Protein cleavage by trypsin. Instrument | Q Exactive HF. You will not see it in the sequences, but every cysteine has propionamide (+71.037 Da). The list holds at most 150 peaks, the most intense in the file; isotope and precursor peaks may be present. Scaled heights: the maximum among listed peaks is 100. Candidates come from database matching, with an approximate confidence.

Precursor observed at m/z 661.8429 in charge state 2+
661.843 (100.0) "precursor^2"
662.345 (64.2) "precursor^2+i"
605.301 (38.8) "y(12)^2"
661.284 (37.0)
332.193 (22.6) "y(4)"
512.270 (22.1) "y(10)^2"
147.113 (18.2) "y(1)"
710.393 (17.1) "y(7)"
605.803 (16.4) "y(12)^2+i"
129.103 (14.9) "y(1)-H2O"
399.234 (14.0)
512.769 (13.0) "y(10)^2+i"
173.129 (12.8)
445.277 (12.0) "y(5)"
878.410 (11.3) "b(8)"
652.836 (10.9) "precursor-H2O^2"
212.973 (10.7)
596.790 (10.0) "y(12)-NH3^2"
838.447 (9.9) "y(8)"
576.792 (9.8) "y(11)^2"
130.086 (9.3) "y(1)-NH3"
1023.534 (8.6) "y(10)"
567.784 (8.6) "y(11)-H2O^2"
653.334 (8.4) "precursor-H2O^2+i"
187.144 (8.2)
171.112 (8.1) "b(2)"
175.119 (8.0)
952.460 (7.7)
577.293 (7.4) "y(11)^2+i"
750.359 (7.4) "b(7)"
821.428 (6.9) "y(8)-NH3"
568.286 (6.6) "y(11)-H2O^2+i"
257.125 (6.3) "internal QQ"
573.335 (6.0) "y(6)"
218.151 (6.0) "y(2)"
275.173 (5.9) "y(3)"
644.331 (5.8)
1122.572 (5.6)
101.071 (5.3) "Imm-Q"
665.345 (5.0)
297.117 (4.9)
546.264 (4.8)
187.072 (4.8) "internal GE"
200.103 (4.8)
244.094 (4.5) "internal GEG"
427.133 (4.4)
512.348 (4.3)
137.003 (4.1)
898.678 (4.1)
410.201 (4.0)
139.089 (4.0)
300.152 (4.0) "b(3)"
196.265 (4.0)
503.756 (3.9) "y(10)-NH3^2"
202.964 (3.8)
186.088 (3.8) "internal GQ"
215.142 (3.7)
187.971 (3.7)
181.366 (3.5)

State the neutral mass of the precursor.
1321.671 Da, obtained as 2 × (m/z − 1.00728).

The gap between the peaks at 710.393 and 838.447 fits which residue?
They sit 128.054 apart, and that matches glutamine (Q) (residue mass 128.059).

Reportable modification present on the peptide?
None to report.

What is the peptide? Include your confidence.
  IGEGQQHQLGGAK (0.99)

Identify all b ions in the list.
b2, b3, b7 and b8.